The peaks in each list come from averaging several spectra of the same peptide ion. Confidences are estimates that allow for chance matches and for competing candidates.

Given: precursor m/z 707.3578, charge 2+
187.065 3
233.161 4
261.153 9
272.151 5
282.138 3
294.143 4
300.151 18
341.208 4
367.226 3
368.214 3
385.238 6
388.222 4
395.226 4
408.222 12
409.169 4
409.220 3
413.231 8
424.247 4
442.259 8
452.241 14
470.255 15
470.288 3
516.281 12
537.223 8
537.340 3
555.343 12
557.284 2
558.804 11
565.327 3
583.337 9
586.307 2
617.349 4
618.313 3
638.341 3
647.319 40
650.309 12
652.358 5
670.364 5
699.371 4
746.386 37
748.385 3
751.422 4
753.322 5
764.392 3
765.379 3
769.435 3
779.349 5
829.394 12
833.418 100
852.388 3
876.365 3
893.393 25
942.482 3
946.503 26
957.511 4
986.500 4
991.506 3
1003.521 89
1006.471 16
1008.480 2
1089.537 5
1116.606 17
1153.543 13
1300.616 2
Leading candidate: LFFLNEIQDM(ox)K
Confidence in the match: 99%
Molecular formula: C65H100N14O19S
Monoisotopic mass: 1412.7010 Da
Backbone bonds with an ion: 9 of 10
Peak labels: 233.161 a2, 261.153 b2, 294.143 y2, 408.222 b3, 409.169 y3, 409.220 b3 iso1, 470.255 internal LNEI, 537.223 y4, 586.307 y5-CH4SO, 618.313 b5-NH3, 650.309 y5, 746.386 b6-H2O, 764.392 b6, 779.349 y6, 829.394 y7-CH4SO, 876.365 y7-NH3, 893.393 y7, 942.482 y8-CH4SO, 1006.471 y8, 1089.537 y9-CH4SO, 1153.543 y9, 1300.616 y10

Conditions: In terms of species, the sample is from Zea mays. The data were collected using CID fragmentation.